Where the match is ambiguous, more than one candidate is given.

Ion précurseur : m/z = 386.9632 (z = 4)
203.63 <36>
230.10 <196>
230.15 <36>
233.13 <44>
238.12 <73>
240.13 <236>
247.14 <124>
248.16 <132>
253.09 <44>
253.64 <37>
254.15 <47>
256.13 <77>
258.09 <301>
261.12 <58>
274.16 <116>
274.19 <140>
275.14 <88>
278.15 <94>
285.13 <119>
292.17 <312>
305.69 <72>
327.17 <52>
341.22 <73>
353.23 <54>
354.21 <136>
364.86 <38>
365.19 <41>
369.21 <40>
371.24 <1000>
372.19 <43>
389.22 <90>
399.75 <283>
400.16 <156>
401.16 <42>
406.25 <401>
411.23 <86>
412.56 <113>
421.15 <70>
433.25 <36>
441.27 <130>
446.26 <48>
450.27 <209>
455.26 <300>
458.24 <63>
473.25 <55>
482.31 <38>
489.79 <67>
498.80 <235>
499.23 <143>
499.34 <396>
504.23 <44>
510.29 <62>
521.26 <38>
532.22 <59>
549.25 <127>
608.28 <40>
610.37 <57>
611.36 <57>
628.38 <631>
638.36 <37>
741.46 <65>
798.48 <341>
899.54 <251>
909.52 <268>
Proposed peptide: KYPC(+57.02)PTGIEKPVR, very strong
PTMs: carbamidomethylation on C4
Molecular formula: C69H113N19O19S
Theoretical neutral mass: 1543.8181 Da
Precursor mass error: +3.6 ppm
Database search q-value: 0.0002
Protein match: Apolipophorin isoform X1 (LOC113521068, A0A6J1X726)
Location: 102-114
Species: Galleria mellonella
Measured neutral mass: 1543.824 Da
Stretches of unproven order: K1-Y2, V12-R13
Annotation:
203.63 <36> [none]
230.10 <196> [int. PC(+57.02)-CO]
230.15 <36> [none]
233.13 <44> [int. YP-CO]
238.12 <73> [int. PTG-H2O]
240.13 <236> [none]
247.14 <124> [none]
248.16 <132> [none]
253.09 <44> [none]
253.64 <37> [none]
254.15 <47> [none]
256.13 <77> [int. PTG]
258.09 <301> [int. PC(+57.02)]
261.12 <58> [int. YP]
274.16 <116> [b2-H2O]
274.19 <140> [y2]
275.14 <88> [b2-NH3]
278.15 <94> [none]
285.13 <119> [none]
292.17 <312> [b2]
305.69 <72> [y5-H2O++]
327.17 <52> [none]
341.22 <73> [none]
353.23 <54> [y3-H2O]
354.21 <136> [y3-NH3]
364.86 <38> [none]
365.19 <41> [none]
369.21 <40> [int. PTGI]
371.24 <1000> [y3]
372.19 <43> [b3-NH3]
389.22 <90> [b3]
399.75 <283> [y7++]
400.16 <156> [none]
401.16 <42> [none]
406.25 <401> [none]
411.23 <86> [none]
412.56 <113> [none]
421.15 <70> [int. YPC(+57.02)]
433.25 <36> [none]
441.27 <130> [y8-H2O++]
446.26 <48> [none]
450.27 <209> [y8++]
455.26 <300> [none]
458.24 <63> [none]
473.25 <55> [none]
482.31 <38> [y4-NH3]
489.79 <67> [y9-H2O++]
498.80 <235> [y9++]
499.23 <143> [none]
499.34 <396> [y4]
504.23 <44> [none]
510.29 <62> [none]
521.26 <38> [none]
532.22 <59> [b4-NH3]
549.25 <127> [b4]
608.28 <40> [none]
610.37 <57> [y5-H2O]
611.36 <57> [none]
628.38 <631> [y5]
638.36 <37> [none]
741.46 <65> [y6]
798.48 <341> [y7]
899.54 <251> [y8]
909.52 <268> [none]

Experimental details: The sample comes from Galleria mellonella. The proteins underwent trypsin digestion. The measurements were made on Q Exactive HF.